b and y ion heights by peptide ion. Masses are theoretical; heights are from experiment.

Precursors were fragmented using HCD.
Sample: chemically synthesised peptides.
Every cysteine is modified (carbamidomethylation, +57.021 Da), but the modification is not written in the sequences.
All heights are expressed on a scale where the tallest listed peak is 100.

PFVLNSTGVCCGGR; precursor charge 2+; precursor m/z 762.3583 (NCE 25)
-----
[175.119, 8] y1
[245.128, 93] b2
[289.162, 6] y3
[344.197, 100] b3
[449.193, 8] y4
[457.281, 28] b4
[571.324, 14] b5
[590.763, 3] y11^2
[609.223, 25] y5
[658.356, 7] b6
[708.292, 8] y6
[759.404, 6] b7
[765.313, 49] y7
[866.361, 37] y8
[915.493, 7] b9
[953.393, 47] y9
[1067.436, 74] y10
[1180.520, 60] y11
[1279.588, 29] y12
[1426.657, 7] y13
-----

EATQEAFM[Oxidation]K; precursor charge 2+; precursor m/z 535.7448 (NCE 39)
-----
[147.113, 48] y1
[201.087, 56] b2
[294.148, 100] y2
[385.181, 6] y6^2
[430.193, 16] b4
[441.217, 60] y3
[512.254, 66] y4
[641.296, 55] y5
[769.355, 12] y6
[870.403, 13] y7
-----

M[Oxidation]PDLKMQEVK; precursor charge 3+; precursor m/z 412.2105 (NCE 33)
-----
[147.113, 100] y1
[245.095, 5] b2
[246.181, 54] y2
[317.665, 4] y5^2
[360.122, 6] b3
[375.224, 18] y3
[381.713, 17] y6^2
[438.255, 15] y7^2
[473.206, 9] b4
[495.768, 15] y8^2
[503.282, 23] y4
[544.294, 19] y9^2
[634.323, 49] y5
[762.418, 19] y6
[875.502, 7] y7
[990.529, 4] y8
-----

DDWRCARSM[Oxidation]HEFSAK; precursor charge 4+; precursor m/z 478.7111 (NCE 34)
-----
[147.113, 100] y1
[218.150, 43] y2
[226.629, 4] y4^2
[231.061, 10] b2
[305.182, 56] y3
[318.145, 1] y8^3
[359.680, 6] y6^2
[370.178, 2] y9^3
[444.517, 21] b10^3
[447.201, 2] y11^3
[452.250, 65] y4
[480.709, 5] b7^2
[487.531, 42] b11^3
[524.225, 11] b8^2
[536.554, 10] b12^3
[561.261, 9] y13^3
[565.565, 8] b13^3
[581.293, 29] y5
[589.244, 5] b14^3
[597.743, 21] b9^2
[666.272, 38] b10^2
[730.793, 13] b11^2
[804.328, 4] b12^2
[847.844, 2] b13^2
-----

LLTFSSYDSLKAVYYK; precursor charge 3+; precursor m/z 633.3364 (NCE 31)
-----
[147.113, 32] y1
[227.175, 75] b2
[310.176, 39] y2
[328.223, 12] b3
[386.224, 2] y6^2
[473.239, 33] y3
[486.282, 7] y8^2
[543.795, 4] y9^2
[572.308, 12] y4
[625.327, 25] y10^2
[643.345, 26] y5
[668.843, 33] y11^2
[712.359, 100] y12^2
[771.440, 21] y6
[785.893, 51] y13^2
[836.417, 96] y14^2
[884.524, 9] y7
[892.959, 13] y15^2
[971.556, 22] y8
[1086.583, 30] y9
[1249.646, 13] y10
[1336.678, 15] y11
[1423.710, 26] y12
-----

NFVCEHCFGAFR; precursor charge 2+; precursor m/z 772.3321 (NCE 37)
-----
[175.119, 38] y1
[262.119, 83] b2
[322.187, 13] y2
[361.187, 41] b3
[393.224, 4] y3
[447.706, 23] y7^2
[450.246, 32] y4
[512.227, 4] y8^2
[592.242, 19] y9^2
[597.314, 45] y5
[641.776, 10] y10^2
[757.345, 80] y6
[787.319, 4] b6
[894.404, 82] y7
[1023.447, 46] y8
[1183.477, 100] y9
[1282.546, 40] y10
-----

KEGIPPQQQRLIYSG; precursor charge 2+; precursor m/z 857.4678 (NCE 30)
-----
[163.071, 1] y2
[258.145, 17] b2
[315.166, 3] b3
[326.135, 2] y3
[428.250, 32] b4
[525.303, 3] b5
[581.820, 1] b10^2
[595.320, 7] y10^2
[638.362, 3] b11^2
[643.846, 100] y11^2
[694.904, 8] b12^2
[708.404, 2] y6
[750.414, 1] b7
[776.436, 8] b13^2
[819.952, 3] b14^2
[836.462, 3] y7
[964.521, 4] y8
[1092.580, 2] y9
[1189.632, 15] y10
[1286.685, 93] y11
[1456.791, 4] y13
-----

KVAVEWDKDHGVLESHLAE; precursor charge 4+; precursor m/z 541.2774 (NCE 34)
-----
[148.060, 100] y1
[219.098, 48] y2
[228.171, 15] b2
[299.208, 14] b3
[332.182, 5] y3
[398.276, 27] b4
[399.703, 5] y7^2
[403.540, 31] b10^3
[422.547, 34] b11^3
[455.570, 8] b12^3
[469.241, 19] y4
[493.265, 3] b13^3
[527.319, 25] b5
[536.277, 16] b9^2
[536.279, 16] b14^3
[546.278, 14] y10^2
[556.273, 32] y5
[565.290, 8] b15^3
[604.807, 21] b10^2
[610.976, 20] b16^3
[633.317, 53] b11^2
[645.646, 10] y17^3
[667.839, 10] y12^2
[672.350, 6] b18^3
[678.669, 5] y18^3
[682.852, 23] b12^2
[685.315, 28] y6
[725.352, 15] y13^2
[798.399, 51] y7
[803.915, 11] b14^2
[818.392, 17] y14^2
[828.425, 5] b7
[847.431, 29] b15^2
[882.913, 14] y15^2
[897.468, 6] y8
[932.447, 5] y16^2
[954.489, 14] y9
-----

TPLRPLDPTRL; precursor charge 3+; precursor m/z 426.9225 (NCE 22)
-----
[132.102, 2] y1
[199.108, 12] b2
[234.650, 2] b4^2
[243.655, 15] y4^2
[283.176, 1] b5^2
[301.169, 3] y5^2
[312.192, 2] b3
[339.719, 4] b6^2
[397.232, 34] b7^2
[406.237, 9] y7^2
[468.293, 2] b4
[484.288, 12] y8^2
[486.303, 46] y4
[540.830, 100] y9^2
[574.333, 2] b10^2
[589.356, 100] y10^2
[601.330, 6] y5
[678.430, 2] b6
[714.414, 1] y6
[793.457, 5] b7
[811.467, 2] y7
-----

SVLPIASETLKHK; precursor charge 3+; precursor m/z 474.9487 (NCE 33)
-----
[147.113, 26] y1
[187.108, 97] b2
[284.172, 29] y2
[300.192, 12] b3
[412.267, 8] y3
[421.740, 5] y7^2
[457.259, 20] y8^2
[513.801, 20] y9^2
[525.351, 4] y4
[562.327, 100] y10^2
[570.337, 3] b11^2
[618.869, 23] y11^2
[755.441, 7] y6
[842.473, 30] y7
[898.488, 3] b9
[913.510, 77] y8
[1026.594, 18] y9
-----